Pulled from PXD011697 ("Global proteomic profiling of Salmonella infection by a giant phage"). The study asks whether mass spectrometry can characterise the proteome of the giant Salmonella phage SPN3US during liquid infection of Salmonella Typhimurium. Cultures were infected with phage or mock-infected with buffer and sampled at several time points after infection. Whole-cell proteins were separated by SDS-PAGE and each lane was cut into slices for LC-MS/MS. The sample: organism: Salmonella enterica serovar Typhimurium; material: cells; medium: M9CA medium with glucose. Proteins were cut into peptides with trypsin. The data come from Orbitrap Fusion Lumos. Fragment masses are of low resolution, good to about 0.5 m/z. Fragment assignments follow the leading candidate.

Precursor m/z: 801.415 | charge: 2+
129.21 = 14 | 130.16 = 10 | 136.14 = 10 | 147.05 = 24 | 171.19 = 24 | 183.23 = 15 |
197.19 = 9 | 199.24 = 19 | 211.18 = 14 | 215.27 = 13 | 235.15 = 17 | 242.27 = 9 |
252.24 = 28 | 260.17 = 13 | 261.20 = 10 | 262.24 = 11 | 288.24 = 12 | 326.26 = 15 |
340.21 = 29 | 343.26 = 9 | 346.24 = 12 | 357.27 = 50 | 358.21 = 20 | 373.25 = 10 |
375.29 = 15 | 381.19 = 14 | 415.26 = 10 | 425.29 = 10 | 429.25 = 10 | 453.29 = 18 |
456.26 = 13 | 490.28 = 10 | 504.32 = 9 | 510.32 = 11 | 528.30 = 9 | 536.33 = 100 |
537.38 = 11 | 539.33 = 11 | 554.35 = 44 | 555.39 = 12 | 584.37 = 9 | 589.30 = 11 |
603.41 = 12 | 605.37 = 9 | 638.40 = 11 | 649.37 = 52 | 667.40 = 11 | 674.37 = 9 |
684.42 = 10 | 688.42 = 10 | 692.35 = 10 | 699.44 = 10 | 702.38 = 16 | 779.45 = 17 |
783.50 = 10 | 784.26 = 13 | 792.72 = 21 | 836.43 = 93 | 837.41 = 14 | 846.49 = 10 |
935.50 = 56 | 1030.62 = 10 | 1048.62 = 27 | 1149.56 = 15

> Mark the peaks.
y(1) (147.05) | y(2) (262.24) | y(3) (375.29) | y(4) (504.32) | y(5) (605.37) | y(6) (692.35) | y(7) (779.45) | y(8) (836.43) | y(9) (935.50) | y(10) (1048.62) | y(11) (1149.56) | b(2) (211.18) | b(3) (340.21) | b(4) (453.29) | b(5) (554.35) | b(6) (667.40) | y(1)-H2O (129.21) | y(3)-H2O (357.27) | y(6)-H2O (674.37) | y(10)-H2O (1030.62) | b(5)-H2O (536.33) | b(6)-H2O (649.37) | a(2) (183.23) | a(4) (425.29) | p-H2O^2 (792.72) | b(5) M+1 (555.39) | y(8) M+1 (837.41)

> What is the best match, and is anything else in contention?
[-17.0265]-QVELTLVGSSTELDK 0.99

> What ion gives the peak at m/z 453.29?
m/z 453.29 is b(4): the first 4 residues (QVEL), charge 1+.

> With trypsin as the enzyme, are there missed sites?
Missed sites: 0.

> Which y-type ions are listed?
y1, y2, y3, y4, y5, y6, y7, y8, y9, y10 and y11.

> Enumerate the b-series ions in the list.
b2, b3, b4, b5 and b6.